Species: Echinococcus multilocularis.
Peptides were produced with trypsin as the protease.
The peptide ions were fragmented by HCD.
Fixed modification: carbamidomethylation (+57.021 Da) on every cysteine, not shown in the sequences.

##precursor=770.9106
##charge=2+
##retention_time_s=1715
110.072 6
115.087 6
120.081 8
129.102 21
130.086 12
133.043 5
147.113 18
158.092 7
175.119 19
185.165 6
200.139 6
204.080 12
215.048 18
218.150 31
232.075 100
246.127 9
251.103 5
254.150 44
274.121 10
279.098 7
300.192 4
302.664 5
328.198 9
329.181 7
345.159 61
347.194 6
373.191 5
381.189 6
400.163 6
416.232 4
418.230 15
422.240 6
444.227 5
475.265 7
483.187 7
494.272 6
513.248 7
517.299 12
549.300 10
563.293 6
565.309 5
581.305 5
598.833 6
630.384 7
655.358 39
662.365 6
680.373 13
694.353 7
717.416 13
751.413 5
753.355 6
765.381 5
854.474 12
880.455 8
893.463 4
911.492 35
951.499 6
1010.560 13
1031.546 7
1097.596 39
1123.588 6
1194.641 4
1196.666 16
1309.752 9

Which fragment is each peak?
147.113: y1 +K | 218.150: y2 +A | 347.194: y3 +E | 418.230: y4 +A | 517.299: y5 +V | 630.384: y6 +I | 717.416: y7 +S | 854.474: y8 +H | 911.492: y9 +G | 1010.560: y10 +V | 1097.596: y11 +S | 549.300: y11++ | 1196.666: y12 +V | 598.833: y12++ | 1309.752: y13 +L | 232.075: b2 +AC | 345.159: b3 +L | 444.227: b4 +V | 1123.588: b11 | 1194.641: b12 +A | 129.102: y1-H2O | 130.086: y1-NH3 | 200.139: y2-H2O | 329.181: y3-H2O | 513.248: b5-H2O | 204.080: a2 | 416.232: a4 | 246.127: internal-CL-CO | 274.121: internal-CL | 300.192: internal-LVS | 373.191: internal-CLV | 381.189: internal-SVGH | 110.072: immonium H | 133.043: immonium C(cam)

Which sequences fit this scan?
ACLVSVGHSIVAEAK
Estimated confidence: high, 99%

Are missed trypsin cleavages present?
Zero.